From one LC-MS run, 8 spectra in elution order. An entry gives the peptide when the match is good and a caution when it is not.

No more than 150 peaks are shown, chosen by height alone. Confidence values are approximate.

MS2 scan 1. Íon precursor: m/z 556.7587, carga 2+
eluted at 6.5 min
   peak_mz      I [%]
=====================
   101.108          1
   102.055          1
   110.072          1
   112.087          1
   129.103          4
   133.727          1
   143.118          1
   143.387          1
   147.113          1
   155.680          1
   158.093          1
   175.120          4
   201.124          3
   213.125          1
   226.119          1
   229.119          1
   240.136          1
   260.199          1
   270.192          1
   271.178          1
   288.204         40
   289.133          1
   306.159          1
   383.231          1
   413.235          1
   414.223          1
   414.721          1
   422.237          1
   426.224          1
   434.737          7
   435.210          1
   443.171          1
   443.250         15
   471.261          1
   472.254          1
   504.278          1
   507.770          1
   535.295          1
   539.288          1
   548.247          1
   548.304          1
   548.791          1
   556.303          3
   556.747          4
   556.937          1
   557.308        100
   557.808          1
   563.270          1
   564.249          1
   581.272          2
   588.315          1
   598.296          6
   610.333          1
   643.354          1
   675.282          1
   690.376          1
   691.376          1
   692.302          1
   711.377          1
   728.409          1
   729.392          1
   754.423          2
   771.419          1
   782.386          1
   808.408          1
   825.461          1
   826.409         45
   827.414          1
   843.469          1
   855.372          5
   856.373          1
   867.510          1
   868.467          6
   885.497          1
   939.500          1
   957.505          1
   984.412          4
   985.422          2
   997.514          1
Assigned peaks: 175.12 [y1 +R], 306.16 [y2 +M], 435.21 [y3 +E], 564.25 [y4 +E], 692.30 [y5 +Q], 855.37 [y6 +Y], 984.41 [y7 +E], 158.09 [y1-NH3], 289.13 [y2-NH3], 675.28 [y5-NH3], 240.14 [b2-H2O], 101.11 [a1], 548.25 [precursor-NH3^2], 102.06 [imm. E], 112.09 [imm. R-NH3], 856.37 [y6 M+1], 985.42 [y7 M+1]
Sequence: KEYQEEMR
Match confidence: high
Lower-ranked matches: none found
Looks chimeric with: VEPQRTDLR, charge 2, m/z 557.31; its peaks: 229.12 [b2], 288.20 [y2], 504.28 [y4], 610.33 [b5], 711.38 [b6], 826.41 [b7], 885.50 [y7], 939.50 [b8]

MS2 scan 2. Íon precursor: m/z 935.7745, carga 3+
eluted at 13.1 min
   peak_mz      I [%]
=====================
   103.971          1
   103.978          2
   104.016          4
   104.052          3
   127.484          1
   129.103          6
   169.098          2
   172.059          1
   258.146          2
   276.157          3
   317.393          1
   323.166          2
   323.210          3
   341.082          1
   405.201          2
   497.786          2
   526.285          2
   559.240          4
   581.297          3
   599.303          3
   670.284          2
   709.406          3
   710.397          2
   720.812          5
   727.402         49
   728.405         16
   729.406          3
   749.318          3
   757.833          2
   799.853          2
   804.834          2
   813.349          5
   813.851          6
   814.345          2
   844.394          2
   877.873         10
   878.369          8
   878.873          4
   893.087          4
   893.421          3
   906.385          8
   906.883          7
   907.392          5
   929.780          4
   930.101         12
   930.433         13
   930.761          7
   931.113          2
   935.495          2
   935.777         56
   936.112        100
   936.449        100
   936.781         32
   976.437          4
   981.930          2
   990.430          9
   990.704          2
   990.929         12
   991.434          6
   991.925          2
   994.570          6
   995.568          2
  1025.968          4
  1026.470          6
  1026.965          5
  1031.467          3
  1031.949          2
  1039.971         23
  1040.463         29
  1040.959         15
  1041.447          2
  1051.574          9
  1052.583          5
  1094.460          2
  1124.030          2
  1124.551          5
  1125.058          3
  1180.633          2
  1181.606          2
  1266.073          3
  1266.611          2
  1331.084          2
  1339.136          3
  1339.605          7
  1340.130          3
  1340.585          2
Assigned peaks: 276.16 [y2 +EK], 405.20 [y3 +E], 727.40 [y6 +PPK], 994.57 [y9 +PAV], 497.79 [y9^2], 1051.57 [y10 +G], 1180.63 [y11 +E], 1124.03 [y21^2], 559.24 [b5], 670.28 [b12^2], 720.81 [b13^2 +T], 749.32 [b14^2 +G], 813.35 [b15^2 +Q], 877.87 [b16^2 +E], 906.39 [b17^2 +G], 990.43 [b19^2 +PA], 1039.97 [b20^2 +V], 129.10 [y1-H2O], 258.15 [y2-H2O], 169.10 [b2-NH3], 804.83 [b15-NH3^2], 981.93 [b19-NH3^2], 1031.47 [b20-NH3^2], 929.78 [precursor-H2O^3], 930.10 [precursor-NH3^3], 935.78 [precursor^3], 323.21 [internal-PPK], 581.30 [internal-PPKEE], 104.05 [imm. M], 728.41 [y6 M+1], 729.41 [y6 M+2], 813.85 [b15^2 M+1], 878.37 [b16^2 M+1], 878.87 [b16^2 M+2], 906.88 [b17^2 M+1], 907.39 [b17^2 M+2], 930.43 [precursor-NH3^3 M+1], 930.76 [precursor-NH3^3 M+2], 936.11 [precursor^3 M+1], 936.45 [precursor^3 M+2], 936.78 [precursor^3 M+3], 990.93 [b19^2 M+1], 991.43 [b19^2 M+2], 995.57 [y9 M+1], 1052.58 [y10 M+1]
Sequence: KGEEDYRSEGGMTGQEGPAVPPKEEK
Match confidence: high
Lower-ranked matches: none found

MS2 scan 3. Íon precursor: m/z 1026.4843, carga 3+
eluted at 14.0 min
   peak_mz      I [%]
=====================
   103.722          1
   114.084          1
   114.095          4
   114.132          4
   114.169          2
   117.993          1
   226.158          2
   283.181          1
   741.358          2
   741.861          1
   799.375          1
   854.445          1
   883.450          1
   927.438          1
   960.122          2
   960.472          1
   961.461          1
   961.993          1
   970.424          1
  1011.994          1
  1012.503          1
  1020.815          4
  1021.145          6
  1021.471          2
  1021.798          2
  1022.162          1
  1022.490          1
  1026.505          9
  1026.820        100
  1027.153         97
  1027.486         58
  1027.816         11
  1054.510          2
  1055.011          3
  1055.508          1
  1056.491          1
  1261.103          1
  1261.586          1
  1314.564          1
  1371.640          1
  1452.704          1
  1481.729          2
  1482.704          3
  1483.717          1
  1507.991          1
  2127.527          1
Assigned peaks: 927.44 [y8], 1056.49 [y9 +E], 1481.73 [y13], 741.36 [y13^2], 1054.51 [y20^2], 970.42 [b10], 1314.56 [b14], 1020.82 [precursor-NH3^3], 741.86 [y13^2 M+1], 1021.15 [precursor-NH3^3 M+1], 1021.47 [precursor-NH3^3 M+2], 1021.80 [precursor-NH3^3 M+3], 1055.01 [y20^2 M+1], 1055.51 [y20^2 M+2]
Sequence: AEGSGRPAEDGESAGPKPAEKESGFNAFER
Match confidence: low
Lower-ranked matches: none found

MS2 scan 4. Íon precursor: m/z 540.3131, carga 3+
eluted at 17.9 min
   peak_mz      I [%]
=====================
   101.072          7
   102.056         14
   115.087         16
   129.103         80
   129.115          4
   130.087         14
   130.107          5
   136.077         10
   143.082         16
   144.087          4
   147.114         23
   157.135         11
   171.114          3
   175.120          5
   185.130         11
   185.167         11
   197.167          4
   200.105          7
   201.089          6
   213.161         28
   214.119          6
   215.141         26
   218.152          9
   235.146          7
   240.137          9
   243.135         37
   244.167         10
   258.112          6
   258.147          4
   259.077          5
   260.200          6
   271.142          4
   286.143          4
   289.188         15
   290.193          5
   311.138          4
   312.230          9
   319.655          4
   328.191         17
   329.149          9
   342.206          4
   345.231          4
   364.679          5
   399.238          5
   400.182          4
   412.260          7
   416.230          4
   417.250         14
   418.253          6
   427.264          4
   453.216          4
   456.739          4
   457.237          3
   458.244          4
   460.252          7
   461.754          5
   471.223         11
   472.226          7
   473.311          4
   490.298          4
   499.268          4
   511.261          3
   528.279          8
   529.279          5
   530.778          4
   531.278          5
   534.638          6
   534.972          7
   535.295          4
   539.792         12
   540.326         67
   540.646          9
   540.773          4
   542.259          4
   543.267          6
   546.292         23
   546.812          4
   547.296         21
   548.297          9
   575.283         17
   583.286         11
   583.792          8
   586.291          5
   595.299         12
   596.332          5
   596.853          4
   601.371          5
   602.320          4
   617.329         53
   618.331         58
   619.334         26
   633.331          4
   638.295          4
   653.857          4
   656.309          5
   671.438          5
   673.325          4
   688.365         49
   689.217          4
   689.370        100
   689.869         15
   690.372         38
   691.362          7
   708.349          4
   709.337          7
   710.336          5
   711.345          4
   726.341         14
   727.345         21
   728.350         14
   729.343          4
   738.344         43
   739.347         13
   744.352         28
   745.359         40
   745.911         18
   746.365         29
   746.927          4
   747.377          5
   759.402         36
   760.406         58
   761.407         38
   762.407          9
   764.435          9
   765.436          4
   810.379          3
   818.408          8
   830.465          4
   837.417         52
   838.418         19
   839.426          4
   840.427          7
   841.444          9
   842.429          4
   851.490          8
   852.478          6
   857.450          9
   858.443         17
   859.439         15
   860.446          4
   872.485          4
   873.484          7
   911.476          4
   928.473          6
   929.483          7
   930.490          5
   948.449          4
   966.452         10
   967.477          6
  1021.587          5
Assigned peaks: 147.11 [y1 +K], 260.20 [y2 +L], 473.31 [y5 +AAA], 601.37 [y6 +Q], 764.44 [y7 +Y], 1021.59 [y9 +EK], 546.81 [y10^2 +A], 596.33 [y11^2 +V], 653.86 [y12^2 +D], 689.37 [y13^2 +A], 745.91 [y14^2 +I], 129.10 [y1-H2O], 130.09 [y1-NH3], 534.64 [precursor-NH3^3], 101.07 [imm. Q], 102.06 [imm. E], 136.08 [imm. Y], 130.11 [y1-H2O M+1], 534.97 [precursor-NH3^3 M+1], 689.87 [y13^2 M+1], 765.44 [y7 M+1]
Sequence: KIADVAEKYQAAALK
Match confidence: high
Lower-ranked matches: none found
Looks chimeric with: EKAQESALAAAEQAAK, charge 3, m/z 539.28; its peaks: 218.15 [y2], 258.15 [b2], 289.19 [y3], 417.25 [y4], 546.29 [y5], 617.33 [y6], 688.37 [y7], 744.35 [b7], 759.40 [y8], 872.49 [y9], 928.47 [b9]

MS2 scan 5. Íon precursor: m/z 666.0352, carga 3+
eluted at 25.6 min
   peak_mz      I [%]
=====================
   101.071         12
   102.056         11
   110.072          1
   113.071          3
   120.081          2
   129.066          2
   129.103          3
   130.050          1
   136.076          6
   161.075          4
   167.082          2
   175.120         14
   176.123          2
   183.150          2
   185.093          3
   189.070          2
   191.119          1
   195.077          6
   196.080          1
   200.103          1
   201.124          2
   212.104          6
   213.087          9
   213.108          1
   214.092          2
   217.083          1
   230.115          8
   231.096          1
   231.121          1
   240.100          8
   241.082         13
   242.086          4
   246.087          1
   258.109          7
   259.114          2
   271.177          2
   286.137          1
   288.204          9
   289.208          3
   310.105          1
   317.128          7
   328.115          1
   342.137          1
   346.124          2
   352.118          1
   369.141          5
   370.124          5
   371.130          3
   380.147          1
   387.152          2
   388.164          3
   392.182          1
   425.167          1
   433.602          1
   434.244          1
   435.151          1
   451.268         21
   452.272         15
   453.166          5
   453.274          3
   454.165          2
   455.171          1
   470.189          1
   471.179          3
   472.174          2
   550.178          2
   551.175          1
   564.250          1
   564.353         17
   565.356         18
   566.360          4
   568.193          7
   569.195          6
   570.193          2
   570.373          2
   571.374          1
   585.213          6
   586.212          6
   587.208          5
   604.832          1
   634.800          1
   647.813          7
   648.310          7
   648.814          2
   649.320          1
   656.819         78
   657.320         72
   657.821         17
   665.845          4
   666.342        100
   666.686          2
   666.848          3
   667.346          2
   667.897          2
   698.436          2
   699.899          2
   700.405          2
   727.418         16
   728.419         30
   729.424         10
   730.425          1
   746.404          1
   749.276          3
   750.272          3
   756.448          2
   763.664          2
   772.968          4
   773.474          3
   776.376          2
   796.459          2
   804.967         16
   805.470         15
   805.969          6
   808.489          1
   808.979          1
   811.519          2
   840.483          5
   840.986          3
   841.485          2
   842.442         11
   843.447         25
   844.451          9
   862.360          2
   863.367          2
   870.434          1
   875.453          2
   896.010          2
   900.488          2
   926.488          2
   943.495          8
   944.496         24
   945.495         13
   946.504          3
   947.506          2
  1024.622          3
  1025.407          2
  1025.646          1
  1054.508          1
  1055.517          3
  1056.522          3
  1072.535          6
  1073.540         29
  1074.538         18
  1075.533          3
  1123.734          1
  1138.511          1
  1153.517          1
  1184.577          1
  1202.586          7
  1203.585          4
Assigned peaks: 570.37 [y5], 698.44 [y6 +Q], 811.52 [y7 +L], 1024.62 [y9 +NV], 699.90 [y13^2], 756.45 [y14^2 +L], 804.97 [y15^2 +P], 840.48 [y16^2 +A], 189.07 [b2 +GM], 317.13 [b3 +Q], 388.16 [b4 +A], 129.10 [y1-H2O], 667.90 [y13-CH4SO^2], 772.97 [y15-CH4SO^2], 796.46 [y15-NH3^2], 808.49 [y16-CH4SO^2], 896.01 [y17-NH3^2], 161.08 [a2], 101.07 [imm. Q], 571.37 [y5 M+1], 700.41 [y13^2 M+1], 773.47 [y15-CH4SO^2 M+1], 805.47 [y15^2 M+1], 805.97 [y15^2 M+2], 840.99 [y16^2 M+1], 841.49 [y16^2 M+2]
Sequence: GMQAPLAGM(ox)VNVLQGPIRK
Match confidence: high
Lower-ranked matches: none found
Looks chimeric with: QEETDYLYLR, charge 2, m/z 665.32; its peaks: 175.12 [y1], 258.11 [b2], 288.20 [y2], 387.15 [b3], 451.27 [y3], 564.35 [y4], 727.42 [y5], 842.44 [y6], 943.50 [y7], 1072.54 [y8]

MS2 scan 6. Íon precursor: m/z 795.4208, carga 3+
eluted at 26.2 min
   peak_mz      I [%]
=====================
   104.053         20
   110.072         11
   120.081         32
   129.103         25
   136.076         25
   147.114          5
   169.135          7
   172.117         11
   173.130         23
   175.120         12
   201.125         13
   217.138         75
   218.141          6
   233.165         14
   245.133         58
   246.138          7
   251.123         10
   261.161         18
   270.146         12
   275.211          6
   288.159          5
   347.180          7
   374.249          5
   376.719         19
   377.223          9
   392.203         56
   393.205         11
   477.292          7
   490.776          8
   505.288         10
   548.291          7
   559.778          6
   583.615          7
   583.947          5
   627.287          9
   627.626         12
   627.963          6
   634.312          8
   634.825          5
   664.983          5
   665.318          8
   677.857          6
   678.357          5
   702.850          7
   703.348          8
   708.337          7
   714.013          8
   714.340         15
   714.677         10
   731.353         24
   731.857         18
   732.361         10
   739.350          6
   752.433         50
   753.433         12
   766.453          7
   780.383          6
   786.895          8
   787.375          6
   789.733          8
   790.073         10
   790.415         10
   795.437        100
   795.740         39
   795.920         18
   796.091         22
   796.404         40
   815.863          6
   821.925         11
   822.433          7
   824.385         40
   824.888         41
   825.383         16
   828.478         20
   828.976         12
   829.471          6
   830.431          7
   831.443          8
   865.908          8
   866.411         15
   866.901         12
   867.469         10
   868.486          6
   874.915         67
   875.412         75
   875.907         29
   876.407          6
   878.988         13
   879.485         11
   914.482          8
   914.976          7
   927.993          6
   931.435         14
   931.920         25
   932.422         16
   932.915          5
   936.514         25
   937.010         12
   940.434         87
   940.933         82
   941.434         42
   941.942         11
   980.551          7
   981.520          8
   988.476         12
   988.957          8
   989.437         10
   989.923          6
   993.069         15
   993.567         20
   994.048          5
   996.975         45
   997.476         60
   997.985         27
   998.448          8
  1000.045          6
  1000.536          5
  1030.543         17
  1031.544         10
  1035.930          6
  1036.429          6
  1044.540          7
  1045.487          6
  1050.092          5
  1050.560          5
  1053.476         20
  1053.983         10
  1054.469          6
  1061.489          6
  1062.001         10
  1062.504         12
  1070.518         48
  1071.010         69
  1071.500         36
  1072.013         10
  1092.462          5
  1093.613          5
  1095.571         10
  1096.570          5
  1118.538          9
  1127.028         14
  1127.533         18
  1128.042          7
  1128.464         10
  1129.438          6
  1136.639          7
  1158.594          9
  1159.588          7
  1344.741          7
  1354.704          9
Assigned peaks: 147.11 [y1 +K], 275.21 [y2 +K], 766.45 [y6], 1044.54 [y8 +DY], 1158.59 [y9 +N], 1354.70 [y11 +PV], 677.86 [y11^2], 867.47 [b7], 1030.54 [b8 +Y], 129.10 [y1-H2O], 789.73 [precursor-NH3^3], 136.08 [imm. Y], 678.36 [y11^2 M+1], 790.07 [precursor-NH3^3 M+1], 1031.54 [b8 M+1], 1159.59 [y9 M+1]
Sequence: KPLIWDNYPVNDYTYVQKK
Match confidence: high
Lower-ranked matches: none found

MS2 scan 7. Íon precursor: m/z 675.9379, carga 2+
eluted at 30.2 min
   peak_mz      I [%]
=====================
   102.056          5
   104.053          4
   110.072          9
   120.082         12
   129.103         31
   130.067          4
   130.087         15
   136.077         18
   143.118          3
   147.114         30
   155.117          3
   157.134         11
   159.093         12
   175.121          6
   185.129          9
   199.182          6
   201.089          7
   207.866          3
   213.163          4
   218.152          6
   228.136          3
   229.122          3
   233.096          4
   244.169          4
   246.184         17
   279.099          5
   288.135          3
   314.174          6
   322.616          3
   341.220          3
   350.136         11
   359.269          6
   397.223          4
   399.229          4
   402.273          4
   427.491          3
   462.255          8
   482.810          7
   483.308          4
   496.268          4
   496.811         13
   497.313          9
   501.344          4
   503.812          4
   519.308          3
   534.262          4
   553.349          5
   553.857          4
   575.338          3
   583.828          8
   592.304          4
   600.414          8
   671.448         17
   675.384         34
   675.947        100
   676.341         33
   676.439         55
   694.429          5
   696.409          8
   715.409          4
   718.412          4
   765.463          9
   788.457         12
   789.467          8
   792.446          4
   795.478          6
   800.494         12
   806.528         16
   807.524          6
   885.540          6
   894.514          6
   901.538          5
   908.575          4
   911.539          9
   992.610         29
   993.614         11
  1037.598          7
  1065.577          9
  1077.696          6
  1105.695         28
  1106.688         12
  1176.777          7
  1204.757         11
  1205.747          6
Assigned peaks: 147.11 [y1 +K], 246.18 [y2 +V], 359.27 [y3 +L], 341.22 [b3 +ILN], 806.53 [b7], 992.61 [b8 +W], 496.81 [b8^2], 1105.70 [b9 +L], 553.35 [b9^2], 1204.76 [b10 +V], 129.10 [y1-H2O], 130.09 [y1-NH3], 199.18 [a2], 1077.70 [a9], 397.22 [internal-PLW], 483.31 [internal-LNRV], 159.09 [imm. W], 497.31 [b8^2 M+1], 807.52 [b7 M+1], 993.61 [b8 M+1]
Sequence: ILNRVPLWLVK
Match confidence: very high
Lower-ranked matches: none found
Looks chimeric with: KPLLGNAAEGNYEAVVALAK, charge 3, m/z 676.71; its peaks: 218.15 [y2], 402.27 [y4], 501.34 [y5], 600.41 [y6], 671.45 [y7], 694.43 [b7], 765.46 [b8], 800.49 [y8], 894.51 [b9], 1065.58 [b11]

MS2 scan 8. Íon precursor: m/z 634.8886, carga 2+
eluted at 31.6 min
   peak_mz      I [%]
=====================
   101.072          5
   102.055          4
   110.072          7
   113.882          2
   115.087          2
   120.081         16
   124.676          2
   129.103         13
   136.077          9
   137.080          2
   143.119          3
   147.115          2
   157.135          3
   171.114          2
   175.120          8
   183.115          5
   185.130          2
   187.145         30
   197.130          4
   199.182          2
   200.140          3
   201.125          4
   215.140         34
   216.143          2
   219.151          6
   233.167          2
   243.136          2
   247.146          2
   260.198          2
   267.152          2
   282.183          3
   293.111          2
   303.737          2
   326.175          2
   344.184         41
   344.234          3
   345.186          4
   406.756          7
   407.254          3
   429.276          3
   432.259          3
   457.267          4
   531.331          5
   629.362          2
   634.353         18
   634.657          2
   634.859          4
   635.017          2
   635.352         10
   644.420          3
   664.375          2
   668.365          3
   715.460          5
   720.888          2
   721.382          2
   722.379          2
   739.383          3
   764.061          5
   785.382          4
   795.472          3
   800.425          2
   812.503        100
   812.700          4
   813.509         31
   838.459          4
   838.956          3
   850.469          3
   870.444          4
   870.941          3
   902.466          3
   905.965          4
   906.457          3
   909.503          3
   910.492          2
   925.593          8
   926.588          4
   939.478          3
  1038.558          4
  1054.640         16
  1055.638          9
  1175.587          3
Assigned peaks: 175.12 [y1 +R], 432.26 [y4 +GTV], 531.33 [y5 +V], 644.42 [y6 +I], 715.46 [y7 +A], 812.50 [y8 +P], 406.76 [y8^2], 925.59 [y9 +I], 1054.64 [y10 +E], 215.14 [b2 +TL], 344.18 [b3 +E], 457.27 [b4 +I], 795.47 [y8-NH3], 197.13 [b2-H2O], 326.18 [b3-H2O], 187.15 [a2], 429.28 [a4], 157.14 [internal-AI-CO], 183.12 [internal-TV-H2O], 185.13 [internal-AI], 201.13 [internal-TV], 243.14 [internal-LE], 282.18 [internal-IPA], 102.06 [imm. E], 216.14 [b2 M+1], 345.19 [b3 M+1], 407.25 [y8^2 M+1], 813.51 [y8 M+1], 1055.64 [y10 M+1]
Sequence: TLEIPAIVGTVR
Match confidence: very high
Lower-ranked matches: none found

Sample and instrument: The sample material stems from Acididesulfobacillus acetoxydans. Sample conditions: strain: DSM 29876; material: cells; medium: anoxic basal medium with glycerol and yeast extract; time: mid-exponential phase; treatment: nitrate as electron acceptor (20 mM nitrate). Cleaved with trypsin. Measured on Orbitrap Exploris 480 (HCD).